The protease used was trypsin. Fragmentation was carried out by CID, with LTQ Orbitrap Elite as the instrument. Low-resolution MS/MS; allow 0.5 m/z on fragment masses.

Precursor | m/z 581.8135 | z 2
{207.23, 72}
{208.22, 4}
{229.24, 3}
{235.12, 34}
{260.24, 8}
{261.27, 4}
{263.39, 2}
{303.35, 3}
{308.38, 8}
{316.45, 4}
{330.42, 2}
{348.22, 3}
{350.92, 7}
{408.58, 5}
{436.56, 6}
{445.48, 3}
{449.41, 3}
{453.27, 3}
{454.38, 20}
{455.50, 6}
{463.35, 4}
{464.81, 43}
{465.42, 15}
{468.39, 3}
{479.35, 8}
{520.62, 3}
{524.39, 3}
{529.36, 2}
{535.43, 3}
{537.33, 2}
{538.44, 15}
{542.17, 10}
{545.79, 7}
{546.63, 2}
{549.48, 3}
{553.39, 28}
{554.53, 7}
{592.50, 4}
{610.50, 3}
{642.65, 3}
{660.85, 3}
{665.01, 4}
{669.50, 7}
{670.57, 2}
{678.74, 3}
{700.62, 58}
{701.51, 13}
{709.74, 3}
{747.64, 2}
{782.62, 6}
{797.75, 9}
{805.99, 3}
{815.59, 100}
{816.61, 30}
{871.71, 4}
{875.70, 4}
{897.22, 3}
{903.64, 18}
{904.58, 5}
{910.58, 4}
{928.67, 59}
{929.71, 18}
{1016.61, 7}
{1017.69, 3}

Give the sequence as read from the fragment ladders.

A neutral mass of 1161.612 Da follows from the precursor at m/z 581.8135 with charge 2+.

y series from the C-terminal end, starting value H2O + H+ (19.018):
y2 260.24: +241.22 = a gap that could be K/Q + L/I
y3 454.38: +194.14 = H(+57.02)
y4 553.39: +99.01 = V
y5 700.62: +147.23 = F
y6 815.59: +114.97 = D
y7 928.67: +113.08 = L/I
Step from the final y ion to the whole peptide (MH+): 233.95 = a gap that could be A + Y, or F + S, or H + P, or M(+15.99) + S

The b-ion series, read from the N-terminus, with a start of 1.007 (one proton):
b2 235.12: +234.11 = a gap that could be A + Y, or F + S, or H + P, or M(+15.99) + S
b3 348.22: +113.10 = L/I
b4 463.35: +115.13 = D
b5 610.50: +147.15 = F
b7 903.64: +293.14 = a gap that could be H + R
b8 1016.61: +112.97 = L/I
Gap between the last b ion and the whole peptide (MH+, less water): 128.00 = K/Q

The steps fix <gap 234.11>LDFVH(+57.02)L(K/Q), where a mass stands for residues that they leave open. L = Leu or Ile.

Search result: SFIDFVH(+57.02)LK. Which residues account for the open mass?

234.11 Da is SF, whose residues add up to 234.100.
Calculated mass 1161.618 Da; observed 1161.612 Da.

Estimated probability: 0.90
Assignments:
| m/z | ion |
|---|---|
| 207.23 | a2 |
| 235.12 | b2 |
| 260.24 | y2 |
| 348.22 | b3 |
| 454.38 | y3 |
| 455.50 | y3 M+1 |
| 463.35 | b4 |
| 464.81 | y7^2 |
| 538.44 | y8^2 |
| 553.39 | y4 |
| 554.53 | y4 M+1 |
| 592.50 | b5-18 |
| 610.50 | b5 |
| 700.62 | y5 |
| 701.51 | y5 M+1 |
| 815.59 | y6 |
| 816.61 | y6 M+1 |
| 903.64 | b7 |
| 904.58 | b7 M+1 |
| 910.58 | y7-18 |
| 928.67 | y7 |
| 929.71 | y7 M+1 |
| 1016.61 | b8 |
| 1017.69 | b8 M+1 |